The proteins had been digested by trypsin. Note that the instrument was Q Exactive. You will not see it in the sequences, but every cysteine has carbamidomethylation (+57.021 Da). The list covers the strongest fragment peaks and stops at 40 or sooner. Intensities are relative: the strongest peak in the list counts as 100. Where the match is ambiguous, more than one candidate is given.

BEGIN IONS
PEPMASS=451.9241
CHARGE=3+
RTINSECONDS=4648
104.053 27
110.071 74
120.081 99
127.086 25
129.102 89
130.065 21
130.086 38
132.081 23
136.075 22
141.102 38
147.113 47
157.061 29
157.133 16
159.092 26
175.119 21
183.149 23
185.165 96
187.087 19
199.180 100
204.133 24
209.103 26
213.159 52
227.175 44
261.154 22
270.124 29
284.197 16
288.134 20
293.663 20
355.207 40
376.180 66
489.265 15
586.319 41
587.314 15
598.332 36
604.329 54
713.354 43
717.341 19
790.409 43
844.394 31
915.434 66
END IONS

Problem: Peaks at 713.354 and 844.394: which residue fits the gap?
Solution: That is a gap of 131.040, so it matches methionine (M) (residue mass 131.040).

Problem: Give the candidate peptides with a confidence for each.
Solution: {"IIVIAMDGSVHAK": "near certain, 99%"}

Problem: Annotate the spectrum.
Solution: [(104.053, "imm M"), (110.071, "imm H"), (129.102, "y(1)-H2O"), (130.086, "y(1)-NH3"), (147.113, "y(1)"), (199.180, "a(2)"), (227.175, "b(2)"), (284.197, "internal VIA"), (355.207, "y(3)"), (598.332, "y(6)"), (604.329, "b(12)++"), (713.354, "y(7)"), (844.394, "y(8)"), (915.434, "y(9)")]

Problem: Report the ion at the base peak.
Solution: That peak, m/z 199.180, is a(2): the first 2 residues (II), charge 1+, minus CO.

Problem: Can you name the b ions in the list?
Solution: b2 and b12.

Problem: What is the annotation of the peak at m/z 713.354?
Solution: At m/z 713.354: y(7), corresponding to the last 7 residues (DGSVHAK), charge 1+.

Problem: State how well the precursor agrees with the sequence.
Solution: That is an error of +1.4 ppm, since the calculated m/z is 451.9235.